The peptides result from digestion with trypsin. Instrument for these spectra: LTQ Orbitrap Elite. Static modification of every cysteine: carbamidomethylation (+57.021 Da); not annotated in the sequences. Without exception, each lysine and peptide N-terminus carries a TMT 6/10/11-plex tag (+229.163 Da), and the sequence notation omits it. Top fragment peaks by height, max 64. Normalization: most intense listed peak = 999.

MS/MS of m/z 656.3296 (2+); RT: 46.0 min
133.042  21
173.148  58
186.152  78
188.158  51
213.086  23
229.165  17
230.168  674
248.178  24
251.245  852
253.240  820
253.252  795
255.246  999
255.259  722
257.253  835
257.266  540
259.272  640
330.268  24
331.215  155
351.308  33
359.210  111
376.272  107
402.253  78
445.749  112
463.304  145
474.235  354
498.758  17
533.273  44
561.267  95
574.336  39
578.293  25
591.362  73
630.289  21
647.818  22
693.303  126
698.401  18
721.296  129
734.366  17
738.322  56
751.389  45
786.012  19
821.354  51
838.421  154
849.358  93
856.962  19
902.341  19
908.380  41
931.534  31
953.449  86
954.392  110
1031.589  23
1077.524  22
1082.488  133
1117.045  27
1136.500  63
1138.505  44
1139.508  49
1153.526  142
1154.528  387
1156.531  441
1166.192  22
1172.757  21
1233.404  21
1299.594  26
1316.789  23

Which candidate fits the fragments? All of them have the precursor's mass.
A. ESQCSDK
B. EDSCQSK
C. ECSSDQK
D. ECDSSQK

The answer is B. The matched b and y ions number 4 for A, 11 for B, 4 for C and 5 for D.

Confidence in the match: very strong, 99%
Matched peaks:
imm(C(cam)): 133.042
cleaved tag: 230.168
a1: 331.215
b1: 359.210
y1: 376.272
y2: 463.304
b2: 474.235
a3: 533.273
b3: 561.267
y3-NH3: 574.336
y3: 591.362
prec-NH3 2+: 647.818
a4: 693.303
b4: 721.296
y4-NH3: 734.366
y4: 751.389
a5: 821.354
y5: 838.421
b5: 849.358
y6: 953.449